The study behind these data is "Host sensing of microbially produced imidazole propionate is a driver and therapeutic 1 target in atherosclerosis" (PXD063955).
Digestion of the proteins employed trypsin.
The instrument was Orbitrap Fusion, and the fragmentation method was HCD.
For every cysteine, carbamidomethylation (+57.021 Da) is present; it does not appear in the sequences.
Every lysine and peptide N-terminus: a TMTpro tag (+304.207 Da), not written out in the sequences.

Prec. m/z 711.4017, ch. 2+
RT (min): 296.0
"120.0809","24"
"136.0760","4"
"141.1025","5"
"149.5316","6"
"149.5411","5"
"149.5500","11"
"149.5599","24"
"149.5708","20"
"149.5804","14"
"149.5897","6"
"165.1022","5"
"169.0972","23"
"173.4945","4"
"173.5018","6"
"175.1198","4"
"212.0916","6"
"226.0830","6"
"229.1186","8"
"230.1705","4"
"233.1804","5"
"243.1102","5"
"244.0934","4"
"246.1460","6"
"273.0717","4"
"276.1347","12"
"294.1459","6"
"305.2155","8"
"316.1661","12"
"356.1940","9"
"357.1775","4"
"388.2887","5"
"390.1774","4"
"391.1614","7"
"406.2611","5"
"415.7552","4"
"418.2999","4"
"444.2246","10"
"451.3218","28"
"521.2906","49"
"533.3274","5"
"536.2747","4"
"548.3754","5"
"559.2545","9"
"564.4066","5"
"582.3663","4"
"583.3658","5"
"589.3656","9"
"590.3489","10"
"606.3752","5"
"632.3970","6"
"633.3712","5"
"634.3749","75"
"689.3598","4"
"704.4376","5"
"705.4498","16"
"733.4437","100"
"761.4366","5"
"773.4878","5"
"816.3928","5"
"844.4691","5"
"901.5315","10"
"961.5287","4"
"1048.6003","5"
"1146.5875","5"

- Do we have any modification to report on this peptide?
  No, none.

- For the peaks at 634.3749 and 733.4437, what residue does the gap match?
  The gap is 99.0688, which matches valine (V), residue mass 99.0684.

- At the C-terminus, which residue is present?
  That is leucine or isoleucine (L/I).

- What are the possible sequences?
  {"TDLVPAFQNL": "99%"}

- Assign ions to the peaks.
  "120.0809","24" imm F
"136.0760","4" ?
"141.1025","5" PA-CO internal
"149.5316","6" ?
"149.5411","5" ?
"149.5500","11" ?
"149.5599","24" ?
"149.5708","20" ?
"149.5804","14" ?
"149.5897","6" ?
"165.1022","5" ?
"169.0972","23" PA internal
"173.4945","4" ?
"173.5018","6" ?
"175.1198","4" ?
"212.0916","6" ?
"226.0830","6" ?
"229.1186","8" y2-NH3
"230.1705","4" ?
"233.1804","5" ?
"243.1102","5" QN internal
"244.0934","4" ?
"246.1460","6" y2
"273.0717","4" ?
"276.1347","12" FQ internal
"294.1459","6" ?
"305.2155","8" cleaved tag
"316.1661","12" PAF internal
"356.1940","9" y3-H2O
"357.1775","4" y3-NH3
"388.2887","5" ?
"390.1774","4" FQN internal
"391.1614","7" ?
"406.2611","5" b1
"415.7552","4" ?
"418.2999","4" ?
"444.2246","10" PAFQ internal
"451.3218","28" ?
"521.2906","49" b2
"533.3274","5" ?
"536.2747","4" ?
"548.3754","5" ?
"559.2545","9" ?
"564.4066","5" ?
"582.3663","4" ?
"583.3658","5" ?
"589.3656","9" ?
"590.3489","10" ?
"606.3752","5" a3
"632.3970","6" ?
"633.3712","5" ?
"634.3749","75" b3
"689.3598","4" y6
"704.4376","5" ?
"705.4498","16" a4
"733.4437","100" b4
"761.4366","5" ?
"773.4878","5" ?
"816.3928","5" ?
"844.4691","5" ?
"901.5315","10" b6
"961.5287","4" ?
"1048.6003","5" b7
"1146.5875","5" ?

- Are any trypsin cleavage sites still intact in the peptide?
  Zero missed sites.

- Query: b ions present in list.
  b1, b2, b3, b4, b6 and b7.